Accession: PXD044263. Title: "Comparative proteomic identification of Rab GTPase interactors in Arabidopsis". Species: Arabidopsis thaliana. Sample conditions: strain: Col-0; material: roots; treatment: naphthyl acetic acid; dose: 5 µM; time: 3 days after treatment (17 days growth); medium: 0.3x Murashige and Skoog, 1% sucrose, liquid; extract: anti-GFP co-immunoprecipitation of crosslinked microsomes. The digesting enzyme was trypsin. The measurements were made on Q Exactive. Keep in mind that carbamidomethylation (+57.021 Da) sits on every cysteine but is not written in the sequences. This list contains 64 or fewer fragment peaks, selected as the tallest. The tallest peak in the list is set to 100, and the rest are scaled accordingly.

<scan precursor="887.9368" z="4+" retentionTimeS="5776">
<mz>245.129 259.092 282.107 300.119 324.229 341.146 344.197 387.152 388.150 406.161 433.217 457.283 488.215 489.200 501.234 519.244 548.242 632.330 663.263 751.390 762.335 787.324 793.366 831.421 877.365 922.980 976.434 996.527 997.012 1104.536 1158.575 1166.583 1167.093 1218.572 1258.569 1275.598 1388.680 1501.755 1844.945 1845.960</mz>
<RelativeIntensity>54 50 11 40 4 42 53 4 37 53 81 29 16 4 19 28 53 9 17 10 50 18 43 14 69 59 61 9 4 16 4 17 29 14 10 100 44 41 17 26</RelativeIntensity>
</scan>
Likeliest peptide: EEFLIQASPSDPENFPFVLIGNKVDVDDGNSR
Estimated confidence: firm
PTMs: none | Molecular formula: C157H238N40O54 | Matched intensity: 94% | From protein: Ras-related protein RABG3f (RABG3F, Q9LS94) | Residues: 104-135 | Neutral mass: 3547.718 Da
Assignments:
245.129: y2-NH3
259.092: b2
282.107: internal-PSD-H2O
300.119: internal-PSD
341.146: internal-PEN
344.197: internal-PFV
387.152: internal-SPSD
388.150: b3-H2O
406.161: b3
433.217: y4
457.283: internal-PFVL
488.215: internal-PENF
501.234: b4-H2O
519.244: b4
548.242: y5
632.330: b5
663.263: y6
751.390: y14²⁺
762.335: y7
831.421: b7
877.365: y8
922.980: y17²⁺
976.434: y9
996.527: y18²⁺
1104.536: y10
1166.583: y21²⁺
1167.093: y21²⁺ iso1
1218.572: y11
1258.569: y12-NH3
1275.598: y12
1388.680: y13
1501.755: y14
1844.945: y17
1845.960: y17 iso1